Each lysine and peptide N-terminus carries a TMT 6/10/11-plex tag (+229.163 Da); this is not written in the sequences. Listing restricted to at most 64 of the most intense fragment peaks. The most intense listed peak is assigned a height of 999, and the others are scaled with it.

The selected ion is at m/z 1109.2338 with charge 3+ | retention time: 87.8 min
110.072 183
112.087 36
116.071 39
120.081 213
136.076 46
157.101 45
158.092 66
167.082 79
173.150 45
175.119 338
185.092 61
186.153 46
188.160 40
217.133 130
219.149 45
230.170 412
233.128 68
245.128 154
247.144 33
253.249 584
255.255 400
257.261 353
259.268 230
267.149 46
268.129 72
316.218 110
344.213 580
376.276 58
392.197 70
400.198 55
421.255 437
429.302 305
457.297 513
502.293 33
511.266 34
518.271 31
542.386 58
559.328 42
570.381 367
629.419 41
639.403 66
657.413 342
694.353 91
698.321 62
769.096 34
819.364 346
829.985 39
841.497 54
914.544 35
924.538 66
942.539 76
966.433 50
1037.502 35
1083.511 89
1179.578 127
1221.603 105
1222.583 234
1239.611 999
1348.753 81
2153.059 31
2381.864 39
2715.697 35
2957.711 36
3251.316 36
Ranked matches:
* NLLSPSTPFFFNTLYDPYREGTDFVR (0.90)
Elemental formula: C153[13C]4H226N35[15N]O44
Error: +4.1 ppm
Explained intensity: 64%
Backbone bonds with an ion: 10 of 25
Organism: Pisum sativum
Measured neutral mass: 3324.680 Da
Residues the ladder does not order: P5-S6, P8-D16, P17-E20, G21-D23, F24-V25
Fragment assignments: 112.087 = imm(R-17); 120.081 = imm(F); 136.076 = imm(Y); 158.092 = y1-17; 167.082 = int SP-18; 175.119 = y1; 185.092 = int SP; 217.133 = int PF-28; 219.149 = int FV-28; 230.170 = intact tag; 245.128 = int PF; 247.144 = int FV; 316.218 = a1; 344.213 = b1; 392.197 = int PFF; 421.255 = y3; 429.302 = a2; 457.297 = b2; 518.271 = y4-18; 542.386 = a3; 570.381 = b3; 629.419 = a4; 639.403 = b4-18; 657.413 = b4; 694.353 = y6; 841.497 = b6; 914.544 = a7; 924.538 = b7-18; 942.539 = b7; 1221.603 = y10-18; 1222.583 = y10-17; 1239.611 = y10

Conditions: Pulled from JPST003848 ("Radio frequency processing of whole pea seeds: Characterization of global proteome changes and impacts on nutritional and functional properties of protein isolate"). The sample was taken from Lathyrus oleraceus subsp. oleraceus. Conditions of this sample: material: seed protein isolate. The digesting enzyme was trypsin. The measurements were made on Q Exactive.